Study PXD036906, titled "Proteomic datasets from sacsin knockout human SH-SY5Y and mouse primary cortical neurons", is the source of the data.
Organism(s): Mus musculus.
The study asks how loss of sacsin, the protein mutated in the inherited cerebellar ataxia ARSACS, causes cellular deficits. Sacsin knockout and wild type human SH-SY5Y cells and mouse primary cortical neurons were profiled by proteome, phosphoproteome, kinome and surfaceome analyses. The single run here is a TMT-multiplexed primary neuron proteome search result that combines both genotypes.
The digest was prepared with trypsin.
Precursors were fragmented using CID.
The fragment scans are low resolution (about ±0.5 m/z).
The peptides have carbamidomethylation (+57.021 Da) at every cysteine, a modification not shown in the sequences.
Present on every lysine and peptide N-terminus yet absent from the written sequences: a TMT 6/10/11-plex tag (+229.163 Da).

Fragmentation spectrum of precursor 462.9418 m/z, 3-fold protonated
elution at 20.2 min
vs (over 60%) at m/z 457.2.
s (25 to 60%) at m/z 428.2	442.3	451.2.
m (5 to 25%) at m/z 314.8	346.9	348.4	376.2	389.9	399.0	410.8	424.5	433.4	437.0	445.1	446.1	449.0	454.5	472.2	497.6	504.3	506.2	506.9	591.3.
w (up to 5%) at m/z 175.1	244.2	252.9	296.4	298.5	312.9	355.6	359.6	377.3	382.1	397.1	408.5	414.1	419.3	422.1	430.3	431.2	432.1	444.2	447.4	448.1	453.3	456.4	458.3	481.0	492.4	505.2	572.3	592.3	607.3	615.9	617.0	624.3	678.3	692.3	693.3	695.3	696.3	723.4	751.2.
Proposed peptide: HSGIATSQK 99%
Elemental formula: C54[13C]8H105N15[15N]2O18; Share of listed intensity explained: 55%; Bond coverage: 6 of 8; From protein: Neuron navigator 3 (Nav3, Q80TN7); Measured neutral mass: 1385.804 Da
Matched peaks:
b4++	312.9
y4++	346.9
b5++	348.4
y1	376.2
y1 isotope	377.3
b6-H2O++	389.9
b6++	399.0
b7-H2O++	433.4
b7++	442.3
b2	454.5
p-H2O+++	457.2
y2	504.3
y2 isotope	505.2
b8++	506.2
y3	591.3
y3 isotope	592.3
y4	692.3
y4 isotope	693.3
b5	695.3
b5 isotope	696.3